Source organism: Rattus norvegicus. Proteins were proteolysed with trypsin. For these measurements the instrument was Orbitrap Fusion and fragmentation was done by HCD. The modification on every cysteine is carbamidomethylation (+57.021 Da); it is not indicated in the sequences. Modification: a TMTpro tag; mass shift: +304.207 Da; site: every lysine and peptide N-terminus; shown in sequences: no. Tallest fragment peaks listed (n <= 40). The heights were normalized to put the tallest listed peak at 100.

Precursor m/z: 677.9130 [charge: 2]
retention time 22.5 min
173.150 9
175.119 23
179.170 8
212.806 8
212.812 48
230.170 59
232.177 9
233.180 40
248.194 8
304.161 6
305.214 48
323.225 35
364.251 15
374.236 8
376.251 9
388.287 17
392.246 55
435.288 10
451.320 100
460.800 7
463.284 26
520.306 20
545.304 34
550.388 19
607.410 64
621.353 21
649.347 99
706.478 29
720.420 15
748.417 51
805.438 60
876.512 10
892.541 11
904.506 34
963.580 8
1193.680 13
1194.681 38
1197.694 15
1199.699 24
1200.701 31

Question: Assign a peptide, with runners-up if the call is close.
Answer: SAGEVGVK - very strong, 99%

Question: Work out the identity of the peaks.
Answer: 305.214 tag ion, 364.251 a1, 392.246 b1, 435.288 a2, 451.320 y1, 463.284 b2, 520.306 b3, 550.388 y2, 607.410 y3, 621.353 a4, 649.347 b4, 706.478 y4, 720.420 a5, 748.417 b5, 805.438 b6, 876.512 a7, 892.541 y6, 904.506 b7, 963.580 y7